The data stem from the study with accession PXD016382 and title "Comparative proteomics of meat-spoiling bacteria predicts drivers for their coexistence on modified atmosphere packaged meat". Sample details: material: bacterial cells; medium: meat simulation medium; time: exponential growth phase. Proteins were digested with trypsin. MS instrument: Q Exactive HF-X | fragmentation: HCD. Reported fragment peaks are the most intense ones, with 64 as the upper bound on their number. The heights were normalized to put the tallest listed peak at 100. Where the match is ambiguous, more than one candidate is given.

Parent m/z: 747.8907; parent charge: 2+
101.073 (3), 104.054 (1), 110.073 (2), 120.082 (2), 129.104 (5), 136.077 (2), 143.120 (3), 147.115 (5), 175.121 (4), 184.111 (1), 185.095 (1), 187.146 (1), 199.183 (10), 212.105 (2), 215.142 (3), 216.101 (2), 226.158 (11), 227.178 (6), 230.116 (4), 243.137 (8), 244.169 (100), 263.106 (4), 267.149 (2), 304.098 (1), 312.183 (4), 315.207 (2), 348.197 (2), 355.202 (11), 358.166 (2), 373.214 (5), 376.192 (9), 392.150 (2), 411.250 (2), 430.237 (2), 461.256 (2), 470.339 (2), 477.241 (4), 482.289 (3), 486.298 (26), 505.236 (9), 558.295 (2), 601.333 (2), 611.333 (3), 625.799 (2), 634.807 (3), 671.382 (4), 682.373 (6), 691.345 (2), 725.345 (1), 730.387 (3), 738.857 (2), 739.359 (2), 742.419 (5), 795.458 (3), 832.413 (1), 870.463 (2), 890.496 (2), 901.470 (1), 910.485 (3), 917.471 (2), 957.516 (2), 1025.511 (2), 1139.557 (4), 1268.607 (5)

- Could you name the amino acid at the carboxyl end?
  Arginine, i.e. R.

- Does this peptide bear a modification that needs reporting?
  No, none.

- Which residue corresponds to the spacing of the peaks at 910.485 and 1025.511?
  Taking the difference yields 115.026, in agreement with aspartate (D), residue mass 115.027.

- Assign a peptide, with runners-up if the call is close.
  * LLENDDLAEAVHR | high

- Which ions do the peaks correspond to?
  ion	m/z
imm(H)	110.073
y1	175.121
a2	199.183
b2	227.178
y2	312.183
y3	411.250
y4	482.289
y5	611.333
y11-H2O²⁺	625.799
y11²⁺	634.807
y6	682.373
y12²⁺	691.345
y7	795.458
y8	910.485
y9	1025.511
y10	1139.557
y11	1268.607

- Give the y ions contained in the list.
  y1, y2, y3, y4, y5, y6, y7, y8, y9, y10, y11 and y12.

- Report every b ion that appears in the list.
  b2.

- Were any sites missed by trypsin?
  The peptide contains none.